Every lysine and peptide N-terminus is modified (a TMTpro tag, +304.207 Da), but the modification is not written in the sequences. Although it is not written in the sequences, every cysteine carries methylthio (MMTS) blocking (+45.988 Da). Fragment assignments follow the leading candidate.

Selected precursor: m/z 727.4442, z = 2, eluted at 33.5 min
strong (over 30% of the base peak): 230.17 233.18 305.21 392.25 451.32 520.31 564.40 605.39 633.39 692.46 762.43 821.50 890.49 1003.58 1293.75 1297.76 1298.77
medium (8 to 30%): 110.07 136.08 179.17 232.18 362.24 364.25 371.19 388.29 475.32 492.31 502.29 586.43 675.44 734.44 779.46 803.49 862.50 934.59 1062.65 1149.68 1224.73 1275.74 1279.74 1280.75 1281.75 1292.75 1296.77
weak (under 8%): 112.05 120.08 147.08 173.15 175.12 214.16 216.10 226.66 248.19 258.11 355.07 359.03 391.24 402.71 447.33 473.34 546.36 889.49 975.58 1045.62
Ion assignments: 258.11 is int(EQ); 305.21 is intact tag; 364.25 is a1; 371.19 is int(QIE); 392.25 is b1; 451.32 is y1; 492.31 is a2; 502.29 is b2-H2O; 520.31 is b2; 564.40 is y2; 605.39 is a3; 633.39 is b3; 675.44 is y3-NH3; 692.46 is y3; 734.44 is a4; 762.43 is b4; 803.49 is y4-H2O; 821.50 is y4; 862.50 is a5; 890.49 is b5; 934.59 is y5; 975.58 is a6; 1003.58 is b6; 1045.62 is y6-NH3; 1062.65 is y6
Sequence: SQIEQLK
Confidence: 0.99
Modifications: only the fixed ones | Formula: C52[13C]14H114N12[15N]4O19 | Theoretical neutral mass: 1452.8797 Da | Share of listed intensity explained: 62% | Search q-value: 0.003 | From protein: Kinectin (KTN1, Q86UP2) | Organism: Homo sapiens | Precursor neutral mass: 1452.874 Da | Residues whose order the peaks leave open: none

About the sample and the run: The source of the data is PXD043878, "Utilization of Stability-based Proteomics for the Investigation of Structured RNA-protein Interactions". The origin of the sample is Homo sapiens. Conditions of this sample: strain: LNCaP; material: nuclear lysate. Proteins were digested with trypsin. Instrument = Orbitrap Exploris 480; fragmentation = HCD.